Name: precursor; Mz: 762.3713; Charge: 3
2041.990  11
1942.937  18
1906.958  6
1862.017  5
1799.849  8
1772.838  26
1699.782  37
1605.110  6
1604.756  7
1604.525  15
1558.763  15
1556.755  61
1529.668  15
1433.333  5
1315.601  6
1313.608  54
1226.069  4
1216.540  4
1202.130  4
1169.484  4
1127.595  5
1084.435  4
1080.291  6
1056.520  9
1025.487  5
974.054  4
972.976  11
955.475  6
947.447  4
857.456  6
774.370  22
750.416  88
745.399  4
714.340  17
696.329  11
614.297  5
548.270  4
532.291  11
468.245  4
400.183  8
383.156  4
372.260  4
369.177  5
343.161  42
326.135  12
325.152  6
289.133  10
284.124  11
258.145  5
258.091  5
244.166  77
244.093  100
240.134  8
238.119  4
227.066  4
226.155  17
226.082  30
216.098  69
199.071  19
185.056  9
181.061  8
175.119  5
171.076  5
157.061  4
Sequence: NEVGLSEPC[+57.0215]TANRPVEC[+57.0215]KPK
Confidence in the match: 99%
Modifications: carbamidomethylation on C9 and carbamidomethylation on C17
Chemical formula: C94H157N29O33S2
Theoretical neutral mass: 2284.0940 Da
Mass error: -0.8 ppm
Matched intensity: 53%
Backbone bonds with an ion: 10 of 19
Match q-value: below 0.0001
Peak identities:
2041.990  11 unknown
1942.937  18 y17
1906.958  6 unknown
1862.017  5 unknown
1799.849  8 unknown
1772.838  26 y15
1699.782  37 unknown
1605.110  6 unknown
1604.756  7 unknown
1604.525  15 unknown
1558.763  15 unknown
1556.755  61 y13
1529.668  15 unknown
1433.333  5 unknown
1315.601  6 unknown
1313.608  54 unknown
1226.069  4 unknown
1216.540  4 unknown
1202.130  4 unknown
1169.484  4 unknown
1127.595  5 y9
1084.435  4 unknown
1080.291  6 unknown
1056.520  9 unknown
1025.487  5 unknown
974.054  4 unknown
972.976  11 unknown
955.475  6 unknown
947.447  4 unknown
857.456  6 y7
774.370  22 unknown
750.416  88 unknown
745.399  4 unknown
714.340  17 unknown
696.329  11 unknown
614.297  5 internal PVEC[+57.0215]K
548.270  4 unknown
532.291  11 y4
468.245  4 unknown
400.183  8 b4
383.156  4 b4-NH3
372.260  4 y3
369.177  5 unknown
343.161  42 b3
326.135  12 b3-NH3
325.152  6 b3-H2O
289.133  10 internal C[+57.0215]K
284.124  11 unknown
258.145  5 internal GLS
258.091  5 internal PC[+57.0215]
244.166  77 y2
244.093  100 b2
240.134  8 internal GLS-H2O
238.119  4 unknown
227.066  4 b2-NH3
226.155  17 y2-H2O
226.082  30 b2-H2O
216.098  69 a2
199.071  19 unknown
185.056  9 unknown
181.061  8 unknown
175.119  5 unknown
171.076  5 unknown
157.061  4 unknown

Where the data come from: Source species: Schistosoma mansoni. Peptides were generated by digestion with trypsin.